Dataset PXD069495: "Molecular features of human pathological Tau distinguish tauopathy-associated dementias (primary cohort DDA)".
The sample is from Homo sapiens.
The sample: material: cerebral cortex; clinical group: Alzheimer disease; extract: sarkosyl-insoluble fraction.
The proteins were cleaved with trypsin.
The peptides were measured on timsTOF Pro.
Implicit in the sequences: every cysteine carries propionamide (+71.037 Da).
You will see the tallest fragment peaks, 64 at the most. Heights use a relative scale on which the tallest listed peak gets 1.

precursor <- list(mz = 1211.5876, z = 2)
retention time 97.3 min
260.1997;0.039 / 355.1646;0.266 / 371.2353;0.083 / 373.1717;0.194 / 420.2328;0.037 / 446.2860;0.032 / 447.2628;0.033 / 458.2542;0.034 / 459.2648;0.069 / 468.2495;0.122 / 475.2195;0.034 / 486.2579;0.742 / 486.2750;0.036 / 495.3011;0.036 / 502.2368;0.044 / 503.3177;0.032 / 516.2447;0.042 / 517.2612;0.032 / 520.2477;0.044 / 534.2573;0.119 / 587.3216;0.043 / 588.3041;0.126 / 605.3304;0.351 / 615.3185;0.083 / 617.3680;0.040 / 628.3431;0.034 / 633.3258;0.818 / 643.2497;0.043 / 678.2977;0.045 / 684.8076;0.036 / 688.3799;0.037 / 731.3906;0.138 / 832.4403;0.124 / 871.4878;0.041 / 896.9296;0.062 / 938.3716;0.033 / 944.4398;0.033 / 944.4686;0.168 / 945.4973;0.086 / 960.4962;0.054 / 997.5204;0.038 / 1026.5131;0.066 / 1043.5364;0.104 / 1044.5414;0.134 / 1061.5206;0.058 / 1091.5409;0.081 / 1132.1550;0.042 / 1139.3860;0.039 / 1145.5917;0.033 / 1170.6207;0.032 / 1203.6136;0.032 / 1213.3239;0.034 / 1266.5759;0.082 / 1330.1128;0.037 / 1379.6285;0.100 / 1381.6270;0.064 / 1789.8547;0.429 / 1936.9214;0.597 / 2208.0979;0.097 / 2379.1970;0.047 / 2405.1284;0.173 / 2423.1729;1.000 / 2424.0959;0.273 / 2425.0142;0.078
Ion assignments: 260.1997: y2, 731.3906: y6, 832.4403: y7, 960.4962: y8, 1091.5409: y9, 1379.6285: y11, 1789.8547: y15, 1936.9214: y16, 2208.0979: y19, 373.1717: b4, 486.2579: b5, 633.3258: b6, 944.4686: b9, 1043.5364: b10, 371.2353: y3-H2O, 355.1646: b4-H2O, 468.2495: b5-H2O, 615.3185: b6-H2O, 605.3304: a6, 1044.5414: b10 iso1
Rank 1: DVSALFPDVVNCMQTDNLELK
Est. probability: 0.99
Close rivals: none close
Modifications: only the fixed ones | Formula: C104H168N26O36S2 | Share of listed intensity explained: 58% | Bond coverage: 11 of 20 | Protein match: AP-1 complex subunit beta-1 (AP1B1, Q10567) | Protein positions: 46-66 | Protein's organism: Homo sapiens | Stretches of unproven order: D1-V2, S3-A4, P7-V9, N11-C12, D16-E19, L20-K21